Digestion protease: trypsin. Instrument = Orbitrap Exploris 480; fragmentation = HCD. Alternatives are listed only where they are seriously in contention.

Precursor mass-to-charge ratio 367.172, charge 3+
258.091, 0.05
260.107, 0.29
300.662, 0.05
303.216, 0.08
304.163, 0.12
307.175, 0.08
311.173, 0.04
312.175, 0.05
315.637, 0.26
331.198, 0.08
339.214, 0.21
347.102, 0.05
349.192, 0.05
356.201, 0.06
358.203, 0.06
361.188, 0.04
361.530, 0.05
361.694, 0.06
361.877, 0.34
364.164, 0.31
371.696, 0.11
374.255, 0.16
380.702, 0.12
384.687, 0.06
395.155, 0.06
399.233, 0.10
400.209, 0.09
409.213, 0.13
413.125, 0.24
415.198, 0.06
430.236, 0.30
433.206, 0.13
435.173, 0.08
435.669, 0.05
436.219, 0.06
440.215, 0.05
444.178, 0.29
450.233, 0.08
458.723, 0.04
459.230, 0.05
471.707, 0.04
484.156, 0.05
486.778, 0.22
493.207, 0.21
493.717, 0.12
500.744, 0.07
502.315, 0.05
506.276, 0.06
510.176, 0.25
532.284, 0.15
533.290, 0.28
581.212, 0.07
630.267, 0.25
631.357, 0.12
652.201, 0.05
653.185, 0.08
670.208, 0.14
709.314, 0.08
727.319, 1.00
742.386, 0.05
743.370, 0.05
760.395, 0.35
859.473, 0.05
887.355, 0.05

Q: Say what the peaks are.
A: 493.207 [y4], 630.267 [y5], 315.637 [y5(2+)], 727.319 [y6], 364.164 [y6(2+)], 887.355 [y7], 444.178 [y7(2+)], 493.717 [y8(2+)], 709.314 [y6-H2O], 435.173 [y7-H2O(2+)], 435.669 [y7-NH3(2+)], 347.102 [internal C[Carbamidomethyl]DA], 413.125 [internal HC[Carbamidomethyl]D], 510.176 [internal PHC[Carbamidomethyl]D], 581.212 [internal PHC[Carbamidomethyl]DA]

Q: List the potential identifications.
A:
  IVC[Carbamidomethyl]PHC[Carbamidomethyl]DAK, 99%